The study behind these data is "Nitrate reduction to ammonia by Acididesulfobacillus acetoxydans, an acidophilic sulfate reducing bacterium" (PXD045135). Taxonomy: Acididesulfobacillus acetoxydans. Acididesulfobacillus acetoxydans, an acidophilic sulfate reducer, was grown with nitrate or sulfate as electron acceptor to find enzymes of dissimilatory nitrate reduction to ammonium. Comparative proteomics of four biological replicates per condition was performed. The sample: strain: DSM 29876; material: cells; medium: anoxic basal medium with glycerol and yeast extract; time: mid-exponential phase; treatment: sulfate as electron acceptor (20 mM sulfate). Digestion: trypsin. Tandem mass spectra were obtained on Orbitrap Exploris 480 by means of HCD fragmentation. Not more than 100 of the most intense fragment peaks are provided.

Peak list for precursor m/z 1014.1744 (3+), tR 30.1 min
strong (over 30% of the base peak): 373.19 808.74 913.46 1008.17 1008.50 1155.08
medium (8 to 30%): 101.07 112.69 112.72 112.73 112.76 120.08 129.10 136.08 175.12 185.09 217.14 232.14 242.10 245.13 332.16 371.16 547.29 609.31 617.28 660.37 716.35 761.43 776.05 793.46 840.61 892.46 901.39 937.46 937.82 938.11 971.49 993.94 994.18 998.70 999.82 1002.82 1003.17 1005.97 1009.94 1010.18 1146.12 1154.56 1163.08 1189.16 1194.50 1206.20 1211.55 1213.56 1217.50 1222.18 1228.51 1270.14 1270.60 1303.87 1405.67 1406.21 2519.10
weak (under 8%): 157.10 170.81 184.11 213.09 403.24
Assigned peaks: 175.12: y1 +R, 232.14: y2 +G, 913.46: y15++, 1163.08: y20++, 1270.14: y22++ +DV, 1405.67: y25++ +TGI, 617.28: b6, 716.35: b7 +V, 1005.97: y17-NH3++, 1154.56: y20-NH3++, 213.09: b2-H2O, 371.16: b4-H2O, 1008.17: precursor-H2O+++, 1008.50: precursor-NH3+++, 120.08: F immonium, 136.08: Y immonium
Candidate: ETTGIDVPLSSDHFRYFASAVRTEEGR
Conf.: 0.90
Modified residues: none
Molecular formula: C132H202N38O45
Calculated monoisotopic mass: 3039.4686 Da
Precursor error: +10.8 ppm
Matched intensity: 32%
Cleavages seen: 7 of 26
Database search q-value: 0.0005
Source protein: Aldehyde dehydrogenase B (DEACI_0771, A0A8S0WW96)
Position in protein: 102-128
Precursor neutral mass: 3039.501 Da
Order not fixed by the main ion series: E1-T2, T3-I5, P8-D12, H13-E25